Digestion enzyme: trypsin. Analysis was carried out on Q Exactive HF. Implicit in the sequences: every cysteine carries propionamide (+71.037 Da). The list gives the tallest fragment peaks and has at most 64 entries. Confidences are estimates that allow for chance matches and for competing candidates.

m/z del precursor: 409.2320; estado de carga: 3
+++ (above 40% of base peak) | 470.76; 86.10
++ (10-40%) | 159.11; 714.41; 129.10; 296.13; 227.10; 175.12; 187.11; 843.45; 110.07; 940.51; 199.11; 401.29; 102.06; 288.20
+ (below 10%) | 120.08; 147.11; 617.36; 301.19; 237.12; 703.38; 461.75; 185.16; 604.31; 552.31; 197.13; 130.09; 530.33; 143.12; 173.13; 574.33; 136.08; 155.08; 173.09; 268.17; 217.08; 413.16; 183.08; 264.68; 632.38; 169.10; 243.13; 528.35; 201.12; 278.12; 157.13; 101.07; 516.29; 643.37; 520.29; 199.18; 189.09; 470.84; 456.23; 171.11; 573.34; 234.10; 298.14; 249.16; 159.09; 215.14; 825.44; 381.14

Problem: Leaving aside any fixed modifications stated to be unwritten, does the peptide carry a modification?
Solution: None.

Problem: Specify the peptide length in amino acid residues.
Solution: It has 12 residues.

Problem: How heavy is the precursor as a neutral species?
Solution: 1224.674 Da, from (m/z − 1.00728) × 3.

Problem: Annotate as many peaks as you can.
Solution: 470.76: y9^2, 159.11: a2, 714.41: y7, 129.10: y1-18, 227.10: internal PE, 187.11: b2, 843.45: y8, 940.51: y9, 199.11: internal PE-28, 102.06: Imm-E, 147.11: y1, 301.19: y3, 461.75: y9-18^2, 197.13: internal VP, 130.09: y1-17, 155.08: internal GP, 268.17: b3-18, 413.16: internal PEAD, 264.68: y5^2, 169.10: b2-18, 528.35: y5, 643.37: y6, 520.29: y10^2, 298.14: internal PEA, 825.44: y8-18

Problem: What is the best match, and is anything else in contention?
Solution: VSVPEADVKGPK, 0.99

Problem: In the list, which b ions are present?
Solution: b2.

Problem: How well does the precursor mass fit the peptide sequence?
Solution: Taking 409.2311 as the calculated m/z, the error equals +2.3 ppm.

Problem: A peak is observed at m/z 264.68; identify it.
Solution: Ion: y5^2. m/z: 264.68. Corresponds to the last 5 residues (VKGPK), charge 2+.